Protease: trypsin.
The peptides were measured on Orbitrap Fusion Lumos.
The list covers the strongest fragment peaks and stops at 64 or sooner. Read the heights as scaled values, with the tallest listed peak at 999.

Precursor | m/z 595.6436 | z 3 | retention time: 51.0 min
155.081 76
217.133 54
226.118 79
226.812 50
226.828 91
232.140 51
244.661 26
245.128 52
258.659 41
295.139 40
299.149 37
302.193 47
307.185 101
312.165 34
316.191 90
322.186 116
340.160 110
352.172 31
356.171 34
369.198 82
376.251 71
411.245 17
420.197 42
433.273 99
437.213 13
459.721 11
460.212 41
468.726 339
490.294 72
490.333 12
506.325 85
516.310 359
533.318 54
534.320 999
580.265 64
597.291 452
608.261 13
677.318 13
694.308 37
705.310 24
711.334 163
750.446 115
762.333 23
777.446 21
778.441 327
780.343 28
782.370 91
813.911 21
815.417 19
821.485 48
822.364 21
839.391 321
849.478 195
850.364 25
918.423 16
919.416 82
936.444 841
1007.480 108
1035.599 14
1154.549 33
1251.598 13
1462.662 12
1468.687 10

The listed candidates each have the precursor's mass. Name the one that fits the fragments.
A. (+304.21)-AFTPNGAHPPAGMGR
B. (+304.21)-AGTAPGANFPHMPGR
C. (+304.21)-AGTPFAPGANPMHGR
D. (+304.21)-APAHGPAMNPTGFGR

C, i.e. (+304.21)-AGTPFAPGANPMHGR. Ion types: b and y; matched: 3 for A, 7 for B, 19 for C and 2 for D.

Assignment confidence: 99%
Fragment annotation: 155.081: internal PG; 217.133: internal PF-CO; 226.118: internal APG; 232.140: y2; 245.128: internal PF; 299.149: y5 2+; 340.160: internal PGAN; 352.172: y3-NH3; 356.171: y6 2+; 369.198: y3; 376.251: b1; 420.197: y8 2+; 433.273: b2; 437.213: internal PGANP; 460.212: y9-NH3 2+; 468.726: y9 2+; 506.325: a3; 516.310: b3-H2O; 534.320: b3; 580.265: y5-NH3; 597.291: y5; 694.308: y6-NH3; 711.334: y6; 750.446: a5; 778.441: b5; 782.370: y7; 821.485: a6; 822.364: y8-NH3; 839.391: y8; 849.478: b6; 919.416: y9-NH3; 936.444: y9; 1007.480: y10; 1154.549: y11; 1251.598: y12